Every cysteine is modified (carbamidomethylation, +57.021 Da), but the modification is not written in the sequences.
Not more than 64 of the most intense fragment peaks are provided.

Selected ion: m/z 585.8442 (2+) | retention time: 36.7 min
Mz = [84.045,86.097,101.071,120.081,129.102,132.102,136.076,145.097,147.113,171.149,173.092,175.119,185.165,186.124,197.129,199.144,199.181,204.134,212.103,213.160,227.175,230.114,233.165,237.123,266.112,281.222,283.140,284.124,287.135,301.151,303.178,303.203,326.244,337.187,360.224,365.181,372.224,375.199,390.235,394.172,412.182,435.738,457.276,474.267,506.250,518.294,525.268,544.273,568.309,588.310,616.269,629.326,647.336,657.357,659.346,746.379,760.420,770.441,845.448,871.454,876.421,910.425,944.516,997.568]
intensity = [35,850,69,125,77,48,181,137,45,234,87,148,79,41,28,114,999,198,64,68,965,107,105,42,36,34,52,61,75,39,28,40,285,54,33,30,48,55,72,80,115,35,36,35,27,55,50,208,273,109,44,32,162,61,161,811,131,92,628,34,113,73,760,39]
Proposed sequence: LIVVSANVAER 0.99
Chemical formula: C51H91N15O16
Matched intensity: 65%
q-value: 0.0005
From protein: Cation or drug efflux system protein (slr0794, Q55935)
Species: Synechocystis sp.
Precursor neutral mass: 1169.674 Da
Stretches of unproven order: A9-E10
Fragment annotation: 84.045 -> immonium E-H2O, 86.097 -> immonium L/I, 171.149 -> internal VV-CO, 175.119 -> y(1), 185.165 -> internal IV-CO, 199.144 -> internal VV, 199.181 -> a(2), 213.160 -> internal IV, 227.175 -> b(2), 287.135 -> y(2)-NH3, 326.244 -> b(3), 365.181 -> y(7)-NH3²⁺, 375.199 -> y(3), 474.267 -> y(4), 588.310 -> y(5), 659.346 -> y(6), 746.379 -> y(7), 845.448 -> y(8), 944.516 -> y(9)

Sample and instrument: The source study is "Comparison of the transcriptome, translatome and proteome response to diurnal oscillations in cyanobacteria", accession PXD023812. The biological source of the sample is Synechocystis sp. PCC 6803 substr. GT-I. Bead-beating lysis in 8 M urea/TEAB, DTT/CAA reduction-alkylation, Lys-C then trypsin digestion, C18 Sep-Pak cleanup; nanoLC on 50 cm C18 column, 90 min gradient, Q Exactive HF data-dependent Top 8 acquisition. Recorded for this sample: strain: PCC 6803 substrain GT-I; material: cells; medium: BG-11; setting: turbidostat photobioreactor, artificial day-night light regime, 7% CO2. Protein digestion was performed with trypsin. Acquired on Q Exactive HF with HCD.